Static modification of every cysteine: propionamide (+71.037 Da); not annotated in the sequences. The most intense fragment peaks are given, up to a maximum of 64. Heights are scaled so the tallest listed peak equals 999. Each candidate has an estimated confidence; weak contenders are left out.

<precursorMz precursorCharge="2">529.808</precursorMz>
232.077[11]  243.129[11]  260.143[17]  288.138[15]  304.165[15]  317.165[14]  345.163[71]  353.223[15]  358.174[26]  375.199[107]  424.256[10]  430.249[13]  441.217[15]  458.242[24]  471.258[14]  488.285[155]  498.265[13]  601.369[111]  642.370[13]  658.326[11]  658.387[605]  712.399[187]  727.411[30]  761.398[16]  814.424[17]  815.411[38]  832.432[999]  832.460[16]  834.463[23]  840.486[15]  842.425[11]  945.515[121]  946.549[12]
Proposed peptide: LLCGLLAER
Confidence: very strong
Modifications: only the fixed ones
Elemental formula: C46H83N13O13S
Monoisotopic mass: 1057.5954 Da
Explained intensity: 83%
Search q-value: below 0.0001
Species: Homo sapiens
Precursor neutral mass: 1057.601 Da
Assigned peaks: y2 at 304.17; y3 at 375.20; y4 at 488.29; y5 at 601.37; y6 at 658.39; y7 at 832.43; y8 at 945.52; b4 at 458.24; y3-NH3 at 358.17; y4-NH3 at 471.26; y7-H2O at 814.42; y7-NH3 at 815.41; a4 at 430.25; int(CG) at 232.08; int(LC-CO) at 260.14; int(LC) at 288.14

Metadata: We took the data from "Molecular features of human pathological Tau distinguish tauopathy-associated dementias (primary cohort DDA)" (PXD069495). The sample comes from Homo sapiens. Experimental condition: material: cerebral cortex; clinical group: chronic traumatic encephalopathy; extract: sarkosyl-insoluble fraction. Digestion protease: trypsin. The instrument was timsTOF Pro.